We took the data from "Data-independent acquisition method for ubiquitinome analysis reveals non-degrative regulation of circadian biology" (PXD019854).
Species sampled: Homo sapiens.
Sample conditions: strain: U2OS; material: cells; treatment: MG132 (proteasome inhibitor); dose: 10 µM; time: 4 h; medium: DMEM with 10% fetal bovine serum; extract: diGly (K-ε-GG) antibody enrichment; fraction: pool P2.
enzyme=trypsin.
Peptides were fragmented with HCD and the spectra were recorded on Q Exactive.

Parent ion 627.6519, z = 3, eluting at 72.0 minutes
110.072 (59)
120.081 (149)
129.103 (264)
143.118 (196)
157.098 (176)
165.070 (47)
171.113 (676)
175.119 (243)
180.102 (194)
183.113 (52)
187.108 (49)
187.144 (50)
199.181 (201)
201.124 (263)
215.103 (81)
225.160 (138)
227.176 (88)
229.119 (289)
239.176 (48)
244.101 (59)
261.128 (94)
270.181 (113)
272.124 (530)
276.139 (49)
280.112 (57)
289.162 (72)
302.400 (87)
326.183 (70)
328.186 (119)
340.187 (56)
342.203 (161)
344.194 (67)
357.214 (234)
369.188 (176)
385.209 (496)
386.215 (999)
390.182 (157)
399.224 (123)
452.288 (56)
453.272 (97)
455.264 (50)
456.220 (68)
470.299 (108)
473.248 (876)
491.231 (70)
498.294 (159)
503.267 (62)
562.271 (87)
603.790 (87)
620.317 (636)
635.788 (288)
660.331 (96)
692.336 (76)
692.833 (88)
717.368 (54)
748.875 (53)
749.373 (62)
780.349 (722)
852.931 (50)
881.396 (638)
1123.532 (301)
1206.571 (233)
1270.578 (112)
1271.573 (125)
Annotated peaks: {"175.119": "y1", "289.162": "y2", "386.215": "y3", "473.248": "y4", "620.317": "y5", "780.349": "y6", "881.396": "y7", "1123.532": "y8", "562.271": "y8++", "1270.578": "y9", "635.788": "y9++", "692.336": "y10++", "748.875": "y11++", "171.113": "b2", "270.181": "b3", "385.209": "b4", "498.294": "b5", "369.188": "y3-NH3", "456.220": "y4-NH3", "1206.571": "y9-CH4SO", "603.790": "y9-CH4SO++", "660.331": "y10-CH4SO++", "143.118": "a2", "357.214": "a4", "470.299": "a5", "129.103": "internal-GV-CO", "157.098": "internal-GV", "187.108": "internal-VD-CO", "199.181": "internal-LI-CO", "201.124": "internal-DL-CO", "215.103": "internal-VD", "227.176": "internal-LI", "229.119": "internal-DL", "261.128": "internal-IM[+15.9949]", "272.124": "internal-GVD", "326.183": "internal-K[+114.0429]T-H2O", "328.186": "internal-VDL", "342.203": "internal-DLI", "344.194": "internal-K[+114.0429]T", "390.182": "internal-M[+15.9949]K[+114.0429]", "491.231": "internal-M[+15.9949]K[+114.0429]T", "503.267": "internal-IM[+15.9949]K[+114.0429]", "120.081": "Imm-F", "692.833": "y10++ M+1", "749.373": "y11++ M+1", "1271.573": "y9 M+1"}
Top hit: IGVDLIM[+15.9949]K[+114.0429]TC[+57.0215]FSPNR, 99%
Chemical formula: C80H133N23O25S2
Theoretical neutral mass: 1879.9284 Da
Mass error: +2.9 ppm
Intensity explained: 89%
Stretches of unproven order: I1-G2